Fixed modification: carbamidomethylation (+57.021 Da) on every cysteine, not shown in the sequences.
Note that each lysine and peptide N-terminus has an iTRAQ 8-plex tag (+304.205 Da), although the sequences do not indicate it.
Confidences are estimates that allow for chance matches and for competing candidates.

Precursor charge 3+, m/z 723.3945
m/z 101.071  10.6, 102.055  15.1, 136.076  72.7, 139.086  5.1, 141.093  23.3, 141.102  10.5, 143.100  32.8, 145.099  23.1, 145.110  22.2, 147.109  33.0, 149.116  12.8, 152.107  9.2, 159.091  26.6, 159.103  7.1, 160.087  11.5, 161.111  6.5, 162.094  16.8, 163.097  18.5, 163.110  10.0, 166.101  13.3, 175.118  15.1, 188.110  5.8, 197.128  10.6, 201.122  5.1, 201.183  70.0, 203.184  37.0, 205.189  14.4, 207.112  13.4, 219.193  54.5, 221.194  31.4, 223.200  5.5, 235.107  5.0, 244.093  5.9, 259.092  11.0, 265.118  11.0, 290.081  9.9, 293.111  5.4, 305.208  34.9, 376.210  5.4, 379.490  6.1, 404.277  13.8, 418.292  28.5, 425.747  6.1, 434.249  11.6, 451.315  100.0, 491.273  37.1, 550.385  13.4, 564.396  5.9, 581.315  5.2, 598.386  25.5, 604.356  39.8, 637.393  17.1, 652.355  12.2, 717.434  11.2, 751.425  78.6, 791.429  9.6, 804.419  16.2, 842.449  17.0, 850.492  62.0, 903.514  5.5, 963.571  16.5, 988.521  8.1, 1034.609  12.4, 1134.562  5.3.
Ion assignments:
451.315 → y1
598.386 → y2
842.449 → y4
1134.562 → y6
491.273 → b2
604.356 → b3
751.425 → b4
850.492 → b5
963.571 → b6
1034.609 → b7
102.055 → immonium E
136.076 → immonium Y
305.208 → tag ion
Candidate: ADLFVIAYEDEFK
Chance of being right: 99%
Chemical formula: C88[13C]14H154N20[15N]2O29; Monoisotopic mass: 2167.1662 Da; Bonds covered: 9 of 12; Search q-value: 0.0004; Protein match: Membrane protein of uknown function UCP014873 (MAE_59180, B0JJ32); Location: 2-14; Organism: Microcystis aeruginosa

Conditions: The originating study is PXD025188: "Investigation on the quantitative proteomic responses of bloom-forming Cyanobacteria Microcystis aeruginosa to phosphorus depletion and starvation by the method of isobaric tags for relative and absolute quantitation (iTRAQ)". The specimen is from Microcystis aeruginosa. Protein cleavage by trypsin. Recorded with HCD fragmentation (instrument: Q Exactive HF).